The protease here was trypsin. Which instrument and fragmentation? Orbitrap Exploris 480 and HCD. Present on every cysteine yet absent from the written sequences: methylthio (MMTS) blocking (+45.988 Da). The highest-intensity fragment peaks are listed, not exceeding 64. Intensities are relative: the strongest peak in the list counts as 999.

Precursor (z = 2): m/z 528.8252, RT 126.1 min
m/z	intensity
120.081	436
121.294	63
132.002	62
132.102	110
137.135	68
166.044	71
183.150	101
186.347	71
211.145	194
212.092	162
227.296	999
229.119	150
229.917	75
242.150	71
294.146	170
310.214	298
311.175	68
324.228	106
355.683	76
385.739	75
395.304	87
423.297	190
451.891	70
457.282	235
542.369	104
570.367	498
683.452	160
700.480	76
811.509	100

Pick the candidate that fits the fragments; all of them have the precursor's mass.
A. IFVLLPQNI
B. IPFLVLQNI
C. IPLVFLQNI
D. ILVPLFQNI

IPLVFLQNI, listed as C. Matched fragment ions of the b and y series: 3 for A, 5 for B, 7 for C and 4 for D.

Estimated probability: 0.99
Assignments:
120.081	F immonium
132.102	y1
183.150	a2
211.145	b2
229.119	y2-NH3
242.150	internal-LQ
310.214	internal-PLV
324.228	b3
395.304	a4
423.297	b4
457.282	internal-PLVF
542.369	a5
570.367	b5
683.452	b6
811.509	b7